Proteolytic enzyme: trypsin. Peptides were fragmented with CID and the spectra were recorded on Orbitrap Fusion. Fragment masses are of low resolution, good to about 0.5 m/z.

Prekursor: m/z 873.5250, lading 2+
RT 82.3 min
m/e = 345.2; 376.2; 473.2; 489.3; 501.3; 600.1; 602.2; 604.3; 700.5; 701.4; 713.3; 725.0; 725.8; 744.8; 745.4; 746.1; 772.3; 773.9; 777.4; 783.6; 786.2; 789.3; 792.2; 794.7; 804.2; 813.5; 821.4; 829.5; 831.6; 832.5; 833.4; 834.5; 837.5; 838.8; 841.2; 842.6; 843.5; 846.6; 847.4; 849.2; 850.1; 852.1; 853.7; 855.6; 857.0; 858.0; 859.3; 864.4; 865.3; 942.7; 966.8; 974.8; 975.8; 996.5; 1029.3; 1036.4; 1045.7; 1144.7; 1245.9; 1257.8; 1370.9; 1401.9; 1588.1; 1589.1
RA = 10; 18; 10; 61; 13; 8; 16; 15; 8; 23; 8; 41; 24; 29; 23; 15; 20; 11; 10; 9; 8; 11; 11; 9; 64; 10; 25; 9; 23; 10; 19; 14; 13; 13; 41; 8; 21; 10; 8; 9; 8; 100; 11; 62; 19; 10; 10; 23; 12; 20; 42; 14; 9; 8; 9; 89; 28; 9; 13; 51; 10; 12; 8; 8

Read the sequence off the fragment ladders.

Converting the precursor at m/z 873.5250 (2+) to neutral mass gives 1745.035 Da.

Series: y; read from: C-terminus; start: water plus a proton (19.018):
y1 376.2: +357.2 = K(+229.16)
y2 489.3: +113.1 = L/I
y3 604.3: +115.0 = D
y5 804.2: +199.9 = a gap consistent with A + E, or L/I + S, or T + V
y(n) 974.8: +170.6 = a gap consistent with A + V, or G + L/I, or G + N
y(n) 1045.7: +70.9 = A
y(n) 1144.7: +99.0 = V
y(n) 1245.9: +101.2 = T
y(n) 1401.9: +156.0 = a gap consistent with R, or G + V
Spacing between the final y ion and MH+: 344.1 = D with the terminal +229.16

b series, reading in from the N-terminus, initial value a proton (1.007):
b1 345.2: +344.2 = D with the terminal +229.16
b(n) 501.3: +156.1 = a gap consistent with R, or G + V
b(n) 602.2: +100.9 = T
b(n) 701.4: +99.2 = V
b(n) 772.3: +70.9 = A
b(n) 1257.8: +485.5 = a gap consistent with K(+229.16) + Q
b(n) 1370.9: +113.1 = L/I
The gap from the last b ion to the whole peptide (MH+, less water) is 357.1, which corresponds to K(+229.16)

That gives [TMT6plex]-D(156.1 Da)TVA(170.6 Da)(199.9 Da)DLK[TMT6plex]; these steps do not settle the rest. I and L are not distinguished.

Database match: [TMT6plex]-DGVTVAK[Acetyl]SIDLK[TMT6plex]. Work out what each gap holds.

GV weighs 156.090, for the gap of 156.1.
K[Acetyl] weighs 170.106, for the gap of 170.6.
SI weighs 200.116, for the gap of 199.9.
The whole peptide comes to 1745.034 Da, against 1745.035 measured.

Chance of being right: 0.99
Fragment ions: [(376.2, "y1"), (489.3, "y2"), (604.3, "y3"), (804.2, "y5"), (974.8, "y6"), (1045.7, "y7"), (1144.7, "y8"), (1245.9, "y9"), (1401.9, "y11"), (345.2, "b1"), (501.3, "b3"), (602.2, "b4"), (701.4, "b5"), (772.3, "b6"), (1257.8, "b10"), (1370.9, "b11"), (700.5, "y4-17"), (786.2, "y5-18"), (473.2, "a3"), (864.4, "precursor-18^2"), (975.8, "y6 isotope")]